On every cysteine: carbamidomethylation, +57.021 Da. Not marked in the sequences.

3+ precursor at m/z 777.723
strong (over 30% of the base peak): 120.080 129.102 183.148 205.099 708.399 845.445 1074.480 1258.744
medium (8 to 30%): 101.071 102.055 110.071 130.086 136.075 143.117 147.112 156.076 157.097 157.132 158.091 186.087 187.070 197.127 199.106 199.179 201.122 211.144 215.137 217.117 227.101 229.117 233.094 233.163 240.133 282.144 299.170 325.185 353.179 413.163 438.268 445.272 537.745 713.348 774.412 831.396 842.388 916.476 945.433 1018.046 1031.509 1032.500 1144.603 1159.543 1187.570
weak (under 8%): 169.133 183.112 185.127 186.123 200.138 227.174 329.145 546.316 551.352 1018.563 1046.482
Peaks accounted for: 147.11 y1 +K; 445.27 y5; 546.32 y6 +T; 774.41 y8 +NN; 845.45 y9 +A; 916.48 y10 +A; 1031.51 y11 +D; 1144.60 y12 +L; 233.09 b2 +TM; 831.40 b7; 945.43 b8 +N; 1074.48 b9 +E; 537.75 b9++; 1187.57 b10 +I; 129.10 y1-H2O; 130.09 y1-NH3; 205.10 a2; 1046.48 a9; 299.17 int LAN; 102.06 immonium E
Top hit: TMEERLANEILDAANNTGAAVK
Match confidence: 0.99
Formula: C96H163N29O36S
Calculated monoisotopic mass: 2330.1536 Da
Share of listed intensity explained: 41%
Bond coverage: 12 of 21
Stretches of unproven order: T1-M2, E3-A7, G18-V21

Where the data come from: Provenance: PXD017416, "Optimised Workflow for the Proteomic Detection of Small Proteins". The sample under study is from Bacillus subtilis subsp. subtilis str. 168. Experimental condition: strain: 168 trp+; material: cells (intracellular proteins); extract: Lys-C digest; method: Q Exactive, HCD. Precursor fragmentation: HCD.